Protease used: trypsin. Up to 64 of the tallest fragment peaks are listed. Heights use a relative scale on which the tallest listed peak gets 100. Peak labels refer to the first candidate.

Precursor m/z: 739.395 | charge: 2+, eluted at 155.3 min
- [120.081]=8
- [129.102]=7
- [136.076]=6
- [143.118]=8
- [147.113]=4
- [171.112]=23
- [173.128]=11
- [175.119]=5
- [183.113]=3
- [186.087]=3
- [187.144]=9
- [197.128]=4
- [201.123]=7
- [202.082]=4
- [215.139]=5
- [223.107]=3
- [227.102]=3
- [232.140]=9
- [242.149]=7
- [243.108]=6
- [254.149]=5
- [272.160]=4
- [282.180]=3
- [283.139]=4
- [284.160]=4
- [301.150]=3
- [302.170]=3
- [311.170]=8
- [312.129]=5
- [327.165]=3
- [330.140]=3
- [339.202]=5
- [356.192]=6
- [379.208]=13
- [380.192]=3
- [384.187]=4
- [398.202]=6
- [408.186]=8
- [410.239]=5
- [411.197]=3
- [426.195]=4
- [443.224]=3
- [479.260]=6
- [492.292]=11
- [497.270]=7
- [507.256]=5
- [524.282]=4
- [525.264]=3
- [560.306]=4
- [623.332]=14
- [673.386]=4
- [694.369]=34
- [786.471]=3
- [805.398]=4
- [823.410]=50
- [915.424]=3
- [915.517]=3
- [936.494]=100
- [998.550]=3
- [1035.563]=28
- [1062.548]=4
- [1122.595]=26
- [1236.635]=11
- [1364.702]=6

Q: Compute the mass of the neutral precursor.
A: 1476.775 Da, calculated as (m/z − 1.00728) × 2.

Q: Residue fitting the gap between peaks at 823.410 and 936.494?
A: The observed gap, 113.084, agrees with the residue mass of leucine or isoleucine (L/I), 113.084.

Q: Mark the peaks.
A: {"120.081": "imm(F)", "143.118": "a2", "171.112": "b2", "175.119": "y1", "186.087": "int(AN)", "202.082": "int(NS)", "232.140": "y2", "242.149": "b3", "243.108": "int(GAN)", "283.139": "int(NSV-H2O)", "301.150": "int(NSV)", "330.140": "int(GANS)", "356.192": "b4", "379.208": "y3", "426.195": "b5-NH3", "443.224": "b5", "492.292": "y4", "524.282": "b6-H2O", "525.264": "b6-NH3", "623.332": "y5", "694.369": "y6", "805.398": "y7-H2O", "823.410": "y7", "936.494": "y8", "1035.563": "y9", "1122.595": "y10", "1236.635": "y11", "1364.702": "y13"}

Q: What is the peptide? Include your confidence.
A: {"LGANSVLEAMLFGR": "99%"}

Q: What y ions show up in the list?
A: y1, y2, y3, y4, y5, y6, y7, y8, y9, y10, y11 and y13.